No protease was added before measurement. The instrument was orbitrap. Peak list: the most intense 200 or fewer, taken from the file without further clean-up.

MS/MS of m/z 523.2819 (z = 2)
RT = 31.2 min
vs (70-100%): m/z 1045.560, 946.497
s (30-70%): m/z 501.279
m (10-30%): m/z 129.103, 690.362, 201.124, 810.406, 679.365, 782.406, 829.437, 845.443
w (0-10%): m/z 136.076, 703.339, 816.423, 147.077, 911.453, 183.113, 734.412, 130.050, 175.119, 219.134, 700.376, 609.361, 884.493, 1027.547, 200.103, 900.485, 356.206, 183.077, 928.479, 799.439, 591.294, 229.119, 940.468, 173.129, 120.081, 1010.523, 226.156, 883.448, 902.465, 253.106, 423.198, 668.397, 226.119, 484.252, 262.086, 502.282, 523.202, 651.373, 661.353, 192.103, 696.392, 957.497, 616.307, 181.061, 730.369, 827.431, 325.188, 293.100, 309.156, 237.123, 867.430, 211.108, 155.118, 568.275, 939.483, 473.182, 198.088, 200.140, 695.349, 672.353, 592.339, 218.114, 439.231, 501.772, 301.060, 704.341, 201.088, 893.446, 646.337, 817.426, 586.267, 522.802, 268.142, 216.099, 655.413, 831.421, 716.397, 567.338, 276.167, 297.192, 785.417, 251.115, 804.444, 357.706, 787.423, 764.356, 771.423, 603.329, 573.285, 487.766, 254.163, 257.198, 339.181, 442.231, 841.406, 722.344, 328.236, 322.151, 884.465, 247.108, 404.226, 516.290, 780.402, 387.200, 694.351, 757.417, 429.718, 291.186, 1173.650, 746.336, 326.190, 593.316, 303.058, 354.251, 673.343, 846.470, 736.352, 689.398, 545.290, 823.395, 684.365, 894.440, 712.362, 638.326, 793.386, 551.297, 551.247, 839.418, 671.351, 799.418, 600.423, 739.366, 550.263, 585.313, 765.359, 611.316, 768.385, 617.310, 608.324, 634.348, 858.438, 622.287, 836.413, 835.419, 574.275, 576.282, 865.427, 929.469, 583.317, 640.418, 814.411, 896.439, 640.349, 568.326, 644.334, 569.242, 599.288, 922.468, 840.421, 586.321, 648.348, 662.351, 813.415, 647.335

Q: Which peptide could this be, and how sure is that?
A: AQRPRSMTV (0.99)

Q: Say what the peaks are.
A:
| m/z | ion |
|---|---|
| 219.13 | y2+ |
| 690.36 | y6+ |
| 846.47 | y7+ |
| 487.77 | y8++ |
| 200.10 | b2+ |
| 356.21 | b3+ |
| 609.36 | b5+ |
| 696.39 | b6+ |
| 827.43 | b7+ |
| 928.48 | b8+ |
| 201.12 | y2-H2O+ |
| 576.28 | y5-NH3+ |
| 672.35 | y6-H2O+ |
| 829.44 | y7-NH3+ |
| 957.50 | y8-NH3+ |
| 183.08 | b2-NH3+ |
| 339.18 | b3-NH3+ |
| 679.37 | b6-NH3+ |
| 810.41 | b7-NH3+ |
| 911.45 | b8-NH3+ |
| 668.40 | a6+ |
| 799.44 | a7+ |
| 900.49 | a8+ |
| 1045.56 | precursor+ |
| 573.29 | PRSMT internal |
Further peaks fit a co-eluting peptide: EVLSDPQTR (2+), giving y1+ 175.12, b2+ 229.12, y2+ 276.17, y3+ 404.23, y4+ 501.28, y5+ 616.31, y6+ 703.34, y7+ 816.42